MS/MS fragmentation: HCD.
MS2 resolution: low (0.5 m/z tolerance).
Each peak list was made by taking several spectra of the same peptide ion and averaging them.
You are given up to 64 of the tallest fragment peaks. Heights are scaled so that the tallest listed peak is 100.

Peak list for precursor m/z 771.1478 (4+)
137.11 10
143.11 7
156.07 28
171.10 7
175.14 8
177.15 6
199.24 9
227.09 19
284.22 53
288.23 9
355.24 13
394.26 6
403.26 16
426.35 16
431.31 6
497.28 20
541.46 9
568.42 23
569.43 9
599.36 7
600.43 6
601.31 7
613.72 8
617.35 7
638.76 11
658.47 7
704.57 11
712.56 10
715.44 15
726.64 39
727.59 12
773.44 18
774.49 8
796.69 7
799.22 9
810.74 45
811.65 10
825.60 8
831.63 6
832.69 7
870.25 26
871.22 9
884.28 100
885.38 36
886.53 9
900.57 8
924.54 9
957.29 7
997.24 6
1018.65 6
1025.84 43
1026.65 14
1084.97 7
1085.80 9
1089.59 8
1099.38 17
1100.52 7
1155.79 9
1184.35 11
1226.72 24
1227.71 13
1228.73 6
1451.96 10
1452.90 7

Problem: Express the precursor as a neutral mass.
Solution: Using (m/z − 1.00728) × 4, the mass is 3080.562 Da.

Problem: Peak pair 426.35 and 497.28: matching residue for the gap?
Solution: The two peaks differ by 70.93; this matches alanine (A), residue mass 71.04.

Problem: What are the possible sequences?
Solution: AVILSGGPHSVHAPGAPAFPEGFLGFAAAAGAH 0.99

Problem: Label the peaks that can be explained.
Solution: y1 156.07, b2 171.10, b4²⁺ 199.24, y2 227.09, y3 or b3 284.22, y4 355.24, y5 426.35, y6 497.28, b6 541.46, y7 568.42, y7 13C 569.43, y14²⁺ 658.47, y8 715.44, b16²⁺ 726.64, y25³⁺ 796.69, b18²⁺ 810.74, b19²⁺ 884.28, b21²⁺ 997.24, b11 1018.65, b22²⁺ 1025.84, y12 1089.59, b23²⁺ 1099.38, b24²⁺ or b12 1155.79, b25²⁺ 1184.35, b13 1226.72, b13 13C 1227.71, b16 1451.96, b16 13C 1452.90

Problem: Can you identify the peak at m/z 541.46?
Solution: Peak at m/z 541.46, assigned b6: the first 6 residues (AVILSG), charge 1+.

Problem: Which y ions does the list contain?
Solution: y1, y2, y4, y5, y6, y7, y8, y12, y14 and y25.